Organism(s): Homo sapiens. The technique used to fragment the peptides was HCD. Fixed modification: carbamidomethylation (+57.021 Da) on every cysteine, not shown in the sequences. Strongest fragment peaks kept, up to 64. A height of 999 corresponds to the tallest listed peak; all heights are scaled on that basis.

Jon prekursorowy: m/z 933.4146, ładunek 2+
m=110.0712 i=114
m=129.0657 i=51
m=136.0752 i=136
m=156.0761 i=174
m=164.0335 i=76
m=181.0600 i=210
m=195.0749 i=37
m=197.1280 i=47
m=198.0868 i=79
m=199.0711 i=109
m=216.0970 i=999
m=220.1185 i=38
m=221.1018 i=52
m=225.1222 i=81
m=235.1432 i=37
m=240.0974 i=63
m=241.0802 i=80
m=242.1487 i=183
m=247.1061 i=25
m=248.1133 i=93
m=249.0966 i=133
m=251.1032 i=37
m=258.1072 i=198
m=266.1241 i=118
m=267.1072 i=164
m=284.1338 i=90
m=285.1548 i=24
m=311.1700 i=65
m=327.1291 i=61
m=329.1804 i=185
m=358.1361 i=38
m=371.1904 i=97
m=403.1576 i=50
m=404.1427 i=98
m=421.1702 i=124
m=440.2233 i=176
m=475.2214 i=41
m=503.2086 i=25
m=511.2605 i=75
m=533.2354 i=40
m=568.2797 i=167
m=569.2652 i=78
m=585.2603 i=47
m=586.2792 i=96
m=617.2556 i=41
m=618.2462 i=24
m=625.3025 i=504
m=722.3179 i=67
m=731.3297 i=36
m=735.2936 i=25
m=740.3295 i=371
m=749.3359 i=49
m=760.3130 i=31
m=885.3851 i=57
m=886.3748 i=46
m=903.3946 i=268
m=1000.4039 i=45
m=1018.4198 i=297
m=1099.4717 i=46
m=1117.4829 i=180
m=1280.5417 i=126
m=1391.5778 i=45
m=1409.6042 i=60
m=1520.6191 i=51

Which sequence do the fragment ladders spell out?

The precursor sits at m/z 933.4146 with charge 2+, so the neutral mass is 1864.815 Da.

y ions: C-terminus first, starting mass water plus a proton (19.018):
y1 156.0761: +137.0583 = H
y2 284.1338: +128.0577 = Q
y ion 440.2233: +156.0895 = a gap that may be R, or G + V (this step gives no order)
y ion 511.2605: +71.0372 = A
y ion 568.2797: +57.0192 = G
y ion 625.3025: +57.0228 = G
y ion 740.3295: +115.0270 = a mass that would fit D
y ion 903.3946: +163.0651 = Y
y ion 1018.4198: +115.0252 = D
y ion 1117.4829: +99.0631 = V
y ion 1280.5417: +163.0588 = Y
From the last y ion to the whole peptide (MH+): 585.28 = a gap, not read here

b series, N-terminal end first, starting from the mass of a proton (1.007):
b2 216.0970: +215.0897 = a gap that may be N + T, or Q + S (this step gives no order)
b3 329.1804: +113.0834 = L/I
b5 586.2792: +257.0988 = a gap that may be A + W, or C(+57.02) + P, or E + Q (this step gives no order)
b6 749.3359: +163.0567 = Y

Putting the steps together: [gap 215.0897]L[gap 257.0988]YVDY[gap 115.0270]GGA[gap 156.0895]QH. This is not a full sequence. L is written for L/I.

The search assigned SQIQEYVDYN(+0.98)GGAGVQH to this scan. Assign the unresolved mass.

Gap 215.0897 -> SQ (215.091)
Gap 257.0988 -> QE (257.101)
Gap 115.0270 -> N(+0.98) (115.027)
Gap 156.0895 -> GV (156.090)
The whole peptide comes to 1864.823 Da, against 1864.815 measured.

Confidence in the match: 99%
Peak annotations:
y1 156.0761
y2 284.1338
y4 440.2233
y5 511.2605
y6 568.2797
y7 625.3025
y8 740.3295
y9 903.3946
y10 1018.4198
y11 1117.4829
y12 1280.5417
b2 216.0970
b3 329.1804
b5 586.2792
b6 749.3359
y2-H2O 266.1241
y2-NH3 267.1072
y10-H2O 1000.4039
y11-H2O 1099.4717
y13-H2O 1391.5778
y14-NH3 1520.6191
b2-H2O 198.0868
b2-NH3 199.0711
b3-H2O 311.1700
b6-H2O 731.3297
GA internal 129.0657
QE-H2O internal 240.0974
QI internal 242.1487
QE internal 258.1072
GVQ internal 285.1548
IQE internal 371.1904
QEY-H2O internal 403.1576
QEY internal 421.1702
imm H 110.0712
imm Y 136.0752